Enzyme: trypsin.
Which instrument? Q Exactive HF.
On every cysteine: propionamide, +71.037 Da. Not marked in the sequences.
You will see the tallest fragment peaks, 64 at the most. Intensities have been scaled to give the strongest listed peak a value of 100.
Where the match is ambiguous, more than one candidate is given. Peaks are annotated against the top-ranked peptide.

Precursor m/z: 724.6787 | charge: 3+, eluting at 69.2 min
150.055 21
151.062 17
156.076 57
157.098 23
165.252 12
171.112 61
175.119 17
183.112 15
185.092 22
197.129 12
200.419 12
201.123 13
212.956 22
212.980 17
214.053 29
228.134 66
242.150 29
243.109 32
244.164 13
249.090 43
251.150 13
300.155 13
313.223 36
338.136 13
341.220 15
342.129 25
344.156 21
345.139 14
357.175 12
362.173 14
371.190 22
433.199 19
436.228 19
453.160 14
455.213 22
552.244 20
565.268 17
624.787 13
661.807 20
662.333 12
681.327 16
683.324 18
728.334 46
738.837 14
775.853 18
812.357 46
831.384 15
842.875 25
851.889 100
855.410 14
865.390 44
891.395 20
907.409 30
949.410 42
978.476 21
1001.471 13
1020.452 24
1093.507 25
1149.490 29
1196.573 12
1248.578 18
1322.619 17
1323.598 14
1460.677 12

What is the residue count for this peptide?
Its length is 20 residues.

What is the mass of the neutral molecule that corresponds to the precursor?
A neutral mass of 2171.014 Da follows from (m/z − 1.00728) × 3.

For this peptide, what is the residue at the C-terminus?
It is histidine (H).

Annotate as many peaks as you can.
mz,ion
851.889,y15++
228.134,b3
171.112,b2
156.076,y1
812.357,y7
949.410,y8
313.223,a4
243.109,y2
907.409,y16-H2O++
1149.490,y10
242.150,int. AGL
342.129,int. PED
842.875,y15-H2O++
1020.452,y9
371.190,int. AGLE
455.213,int. PEDL
344.156,y3
683.324,int. PEDLVE
681.327,y12++
341.220,b4
738.837,y13++
300.155,int. GLE
624.787,y11++
1001.471,y18++

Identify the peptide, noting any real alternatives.
* VAGLEPEDLVEAHGTFYTSH - 0.99

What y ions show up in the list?
y1, y2, y3, y7, y8, y9, y10, y11, y12, y13, y15 and y18.

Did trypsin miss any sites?
There are none.